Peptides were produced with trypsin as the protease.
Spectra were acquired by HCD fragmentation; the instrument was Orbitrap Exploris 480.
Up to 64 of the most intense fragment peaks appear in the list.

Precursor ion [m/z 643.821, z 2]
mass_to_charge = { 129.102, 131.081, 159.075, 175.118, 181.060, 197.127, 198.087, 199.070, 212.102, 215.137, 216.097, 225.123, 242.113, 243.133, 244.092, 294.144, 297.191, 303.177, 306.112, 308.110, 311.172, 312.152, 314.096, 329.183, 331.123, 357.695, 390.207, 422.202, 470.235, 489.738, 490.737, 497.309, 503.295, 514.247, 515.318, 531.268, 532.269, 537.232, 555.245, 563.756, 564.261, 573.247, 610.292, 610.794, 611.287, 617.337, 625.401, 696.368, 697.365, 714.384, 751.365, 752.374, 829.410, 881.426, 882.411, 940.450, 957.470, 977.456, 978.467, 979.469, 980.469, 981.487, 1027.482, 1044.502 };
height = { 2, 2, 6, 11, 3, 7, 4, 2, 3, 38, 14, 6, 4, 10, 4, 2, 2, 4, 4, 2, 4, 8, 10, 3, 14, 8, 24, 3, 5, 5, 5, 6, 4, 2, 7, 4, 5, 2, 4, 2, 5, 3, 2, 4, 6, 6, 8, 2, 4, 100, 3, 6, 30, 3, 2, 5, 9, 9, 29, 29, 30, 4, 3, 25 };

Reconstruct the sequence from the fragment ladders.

The uncharged mass of the precursor at m/z 643.821 (2+) is 1285.627 Da.

Starting from water plus a proton (19.018), the y series reads from the C-terminus:
y1 175.118: +156.100 = R
y2 303.177: +128.059 = Q
y3 390.207: +87.030 = S
y4 503.295: +113.088 = L/I
y5 617.337: +114.042 = N
y6 714.384: +97.047 = P
y7 829.410: +115.026 = D
y8 957.470: +128.060 = Q
y9 1044.502: +87.032 = S
From the final y ion to the full peptide (MH+): 242.13 = a gap, perhaps E + L/I, or K + N

b series read N-terminus first; origin at a proton (1.007):
b2 243.133: +242.126 = a gap, perhaps E + L/I, or K + N
b 573.247: +330.114 = an open gap

Putting the steps together: (242.126 Da)SQDPNLSQR. This is not a full sequence. Each L may be isoleucine.

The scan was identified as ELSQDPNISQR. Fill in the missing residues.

- EL: calculated 242.127, observed 242.126
The whole peptide comes to 1285.626 Da, against 1285.627 measured.

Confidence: 99%
Fragment matches: 175.118 is y1, 303.177 is y2, 390.207 is y3, 503.295 is y4, 617.337 is y5, 714.384 is y6, 357.695 is y6++, 829.410 is y7, 957.470 is y8, 1044.502 is y9, 243.133 is b2, 573.247 is b5, 696.368 is y6-H2O, 697.365 is y6-NH3, 940.450 is y8-NH3, 470.235 is y8-H2O++, 1027.482 is y9-NH3, 514.247 is y9-NH3++, 225.123 is b2-H2O, 312.152 is b3-H2O, 555.245 is b5-H2O, 215.137 is a2, 198.087 is SQ-H2O internal, 212.102 is PN internal, 216.097 is SQ internal, 244.092 is QD internal, 311.172 is LSQ-H2O internal, 329.183 is LSQ internal, 331.123 is SQD internal